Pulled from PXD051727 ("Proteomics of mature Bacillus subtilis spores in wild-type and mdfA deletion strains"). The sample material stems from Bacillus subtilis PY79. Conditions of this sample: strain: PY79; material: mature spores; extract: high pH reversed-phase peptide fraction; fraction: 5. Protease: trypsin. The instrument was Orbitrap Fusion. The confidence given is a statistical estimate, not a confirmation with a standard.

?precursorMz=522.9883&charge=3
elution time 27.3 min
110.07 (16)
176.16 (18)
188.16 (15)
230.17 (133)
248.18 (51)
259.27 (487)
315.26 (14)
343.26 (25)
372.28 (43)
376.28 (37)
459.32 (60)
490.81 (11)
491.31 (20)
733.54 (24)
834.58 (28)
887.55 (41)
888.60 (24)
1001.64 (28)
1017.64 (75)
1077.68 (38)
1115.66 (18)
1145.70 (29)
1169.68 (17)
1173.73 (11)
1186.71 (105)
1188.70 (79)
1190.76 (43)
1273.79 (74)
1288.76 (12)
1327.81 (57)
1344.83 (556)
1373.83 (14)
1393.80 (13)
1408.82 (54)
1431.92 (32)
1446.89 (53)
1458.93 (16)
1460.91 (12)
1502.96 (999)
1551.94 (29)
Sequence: (tmt)-M(ox)INETK(tmt)K(tmt)
Probability: 90%
Not ruled out: none
Modified residues: a TMT 6/10/11-plex tag on the N-terminus, oxidation on M1, a TMT 6/10/11-plex tag on K6 and a TMT 6/10/11-plex tag on K7
Chemical formula: C60[13C]12H126N13[15N]3O19S
Theoretical neutral mass: 1565.9419 Da
Share of listed intensity explained: 9%
Cleavages seen: 5 of 6
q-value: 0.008
Species: Bacillus subtilis
Neutral mass: 1565.943 Da
Labelled peaks:
tag ion 230.17
y6 1190.76
y5 1077.68
y1 376.28
y3 834.58
y2 733.54
y6-NH3 1173.73